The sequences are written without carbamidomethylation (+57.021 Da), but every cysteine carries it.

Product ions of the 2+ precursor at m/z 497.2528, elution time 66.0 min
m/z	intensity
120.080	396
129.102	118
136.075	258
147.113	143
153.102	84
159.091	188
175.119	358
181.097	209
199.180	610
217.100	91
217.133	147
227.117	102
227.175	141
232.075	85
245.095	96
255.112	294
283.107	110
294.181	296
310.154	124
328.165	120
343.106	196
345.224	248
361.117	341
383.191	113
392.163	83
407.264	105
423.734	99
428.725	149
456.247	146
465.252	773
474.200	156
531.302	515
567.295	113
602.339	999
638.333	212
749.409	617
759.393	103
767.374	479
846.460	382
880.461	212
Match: M(ox)PFAWAVR, 0.99
Molecular formula: C47H68N12O10S | Calculated mass: 992.4902 Da | Precursor error: +0.8 ppm | Protein's organism: Homo sapiens | Order not shown by the fragments: A6-V7
Identified fragments:
120.080	396	F immonium
129.102	118	?
136.075	258	?
147.113	143	?
153.102	84	?
159.091	188	W immonium
175.119	358	y1
181.097	209	b2-CH4SO
199.180	610	?
217.100	91	a2
217.133	147	?
227.117	102	?
227.175	141	?
232.075	85	?
245.095	96	b2
255.112	294	?
283.107	110	?
294.181	296	?
310.154	124	?
328.165	120	b3-CH4SO
343.106	196	?
345.224	248	y3
361.117	341	?
383.191	113	?
392.163	83	b3
407.264	105	?
423.734	99	y7++
428.725	149	?
456.247	146	?
465.252	773	parent-CH4SO++
474.200	156	?
531.302	515	y4
567.295	113	?
602.339	999	y5
638.333	212	?
749.409	617	y6
759.393	103	?
767.374	479	?
846.460	382	y7
880.461	212	?

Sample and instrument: The sample was taken from Homo sapiens. The proteins underwent trypsin digestion. Ions fragmented via HCD.